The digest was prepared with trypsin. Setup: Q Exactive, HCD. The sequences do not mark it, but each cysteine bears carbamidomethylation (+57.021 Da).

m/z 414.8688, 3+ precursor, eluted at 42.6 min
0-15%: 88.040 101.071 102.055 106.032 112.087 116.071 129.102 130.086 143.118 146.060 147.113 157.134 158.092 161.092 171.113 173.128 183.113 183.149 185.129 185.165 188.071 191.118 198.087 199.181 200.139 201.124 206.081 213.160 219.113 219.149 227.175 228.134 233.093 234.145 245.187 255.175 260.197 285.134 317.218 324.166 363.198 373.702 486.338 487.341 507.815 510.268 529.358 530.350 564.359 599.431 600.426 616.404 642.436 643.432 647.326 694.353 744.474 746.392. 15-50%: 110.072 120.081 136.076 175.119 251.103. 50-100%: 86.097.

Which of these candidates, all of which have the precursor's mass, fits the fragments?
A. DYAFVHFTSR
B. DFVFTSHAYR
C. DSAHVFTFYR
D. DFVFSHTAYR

Answer: A
A count of matched b and y ions gives 7 for A, 1 for B, 2 for C and 4 for D.

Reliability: 99%
Marked peaks:
175.119  y(1)
363.198  y(3)
510.268  y(4)
647.326  y(5)
324.166  y(5) 2+
746.392  y(6)
373.702  y(6) 2+
158.092  y(1)-NH3
88.040  a(1)
251.103  a(2)
110.072  immonium H
112.087  immonium R-NH3
120.081  immonium F
136.076  immonium Y